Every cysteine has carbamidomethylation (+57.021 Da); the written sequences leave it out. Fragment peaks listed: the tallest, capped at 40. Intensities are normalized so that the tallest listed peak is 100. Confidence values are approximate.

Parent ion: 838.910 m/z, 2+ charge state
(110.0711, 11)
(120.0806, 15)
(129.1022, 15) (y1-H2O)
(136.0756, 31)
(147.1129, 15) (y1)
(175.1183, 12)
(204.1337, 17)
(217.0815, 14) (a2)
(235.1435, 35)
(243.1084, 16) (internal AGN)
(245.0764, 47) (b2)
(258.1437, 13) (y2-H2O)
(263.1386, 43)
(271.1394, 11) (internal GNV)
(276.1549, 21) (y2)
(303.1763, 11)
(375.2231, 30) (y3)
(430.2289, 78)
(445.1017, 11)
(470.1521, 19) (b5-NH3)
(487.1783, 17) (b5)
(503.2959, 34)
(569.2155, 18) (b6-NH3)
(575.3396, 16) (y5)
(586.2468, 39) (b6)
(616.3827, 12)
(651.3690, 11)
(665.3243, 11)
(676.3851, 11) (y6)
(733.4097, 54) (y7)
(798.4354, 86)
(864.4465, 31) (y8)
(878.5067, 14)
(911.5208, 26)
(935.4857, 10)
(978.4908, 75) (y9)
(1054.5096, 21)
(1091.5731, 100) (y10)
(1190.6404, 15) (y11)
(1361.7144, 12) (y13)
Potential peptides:
1. DEAGNVLNMGTSIVEK (almost certain)
PTMs: none
Formula: C69H117N19O27S
Calculated mass: 1675.8087 Da
Matched intensity: 55%
Order not shown by the fragments: D1-E2, G4-N5, S12-I13

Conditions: The sample derives from Homo sapiens. Fragmentation method: HCD.